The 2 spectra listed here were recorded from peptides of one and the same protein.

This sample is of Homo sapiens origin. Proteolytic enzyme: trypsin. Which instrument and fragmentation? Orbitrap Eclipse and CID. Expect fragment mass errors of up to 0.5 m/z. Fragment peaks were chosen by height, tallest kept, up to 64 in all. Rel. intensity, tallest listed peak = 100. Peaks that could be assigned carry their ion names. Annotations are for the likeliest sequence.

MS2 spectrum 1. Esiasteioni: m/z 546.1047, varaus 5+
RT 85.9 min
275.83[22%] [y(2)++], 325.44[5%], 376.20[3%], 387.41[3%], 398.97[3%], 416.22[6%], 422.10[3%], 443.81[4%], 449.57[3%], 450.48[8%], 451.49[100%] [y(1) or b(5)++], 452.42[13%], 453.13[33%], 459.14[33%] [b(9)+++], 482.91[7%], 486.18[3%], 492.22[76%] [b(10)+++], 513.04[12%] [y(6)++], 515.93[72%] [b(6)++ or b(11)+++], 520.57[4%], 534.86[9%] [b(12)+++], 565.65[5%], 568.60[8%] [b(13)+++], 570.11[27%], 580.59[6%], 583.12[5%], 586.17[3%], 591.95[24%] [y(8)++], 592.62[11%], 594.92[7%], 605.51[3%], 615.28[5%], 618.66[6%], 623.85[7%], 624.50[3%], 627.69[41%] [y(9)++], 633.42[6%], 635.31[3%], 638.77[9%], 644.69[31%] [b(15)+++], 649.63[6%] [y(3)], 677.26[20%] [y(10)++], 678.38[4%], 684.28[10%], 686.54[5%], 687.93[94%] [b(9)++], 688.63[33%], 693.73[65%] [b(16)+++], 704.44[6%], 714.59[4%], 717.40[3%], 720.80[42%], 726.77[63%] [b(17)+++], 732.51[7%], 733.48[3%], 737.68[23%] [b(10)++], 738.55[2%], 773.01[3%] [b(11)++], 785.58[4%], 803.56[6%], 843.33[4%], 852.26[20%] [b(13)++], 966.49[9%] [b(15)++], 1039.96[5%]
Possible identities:
* (+304.21)-RGHVFEESQVAGTPMFVVK(+304.21): almost certain, 99%

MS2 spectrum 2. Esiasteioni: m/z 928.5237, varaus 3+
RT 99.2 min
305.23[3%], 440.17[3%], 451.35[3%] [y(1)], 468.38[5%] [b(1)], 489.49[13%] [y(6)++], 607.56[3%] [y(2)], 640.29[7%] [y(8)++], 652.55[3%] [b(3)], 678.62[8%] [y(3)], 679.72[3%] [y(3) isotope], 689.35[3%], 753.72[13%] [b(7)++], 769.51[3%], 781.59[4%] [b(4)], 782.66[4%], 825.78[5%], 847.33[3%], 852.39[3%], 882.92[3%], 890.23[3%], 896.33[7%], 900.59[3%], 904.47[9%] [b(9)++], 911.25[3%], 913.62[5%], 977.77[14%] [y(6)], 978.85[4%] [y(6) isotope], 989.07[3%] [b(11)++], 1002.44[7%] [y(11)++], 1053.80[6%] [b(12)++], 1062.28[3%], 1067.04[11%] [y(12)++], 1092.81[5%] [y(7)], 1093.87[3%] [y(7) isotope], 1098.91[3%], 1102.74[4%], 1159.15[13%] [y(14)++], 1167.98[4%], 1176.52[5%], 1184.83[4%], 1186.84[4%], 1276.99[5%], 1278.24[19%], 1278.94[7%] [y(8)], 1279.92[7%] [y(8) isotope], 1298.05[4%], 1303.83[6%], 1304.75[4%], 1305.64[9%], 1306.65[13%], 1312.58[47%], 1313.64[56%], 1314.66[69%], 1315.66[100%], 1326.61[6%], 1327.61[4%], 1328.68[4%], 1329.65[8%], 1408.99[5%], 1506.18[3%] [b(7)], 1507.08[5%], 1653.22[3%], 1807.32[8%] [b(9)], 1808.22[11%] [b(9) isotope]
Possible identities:
* (+304.21)-YLAEK(+304.21)YEWDVAEARK(+304.21): almost certain, 99%

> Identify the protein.
Elongation factor 2 (EEF2, P13639).

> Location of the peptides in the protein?
YLAEKYEWDVAEARK (634-648), RGHVFEESQVAGTPMFVVK (767-785).

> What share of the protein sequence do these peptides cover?
A total of 34 of 858 residues (4%).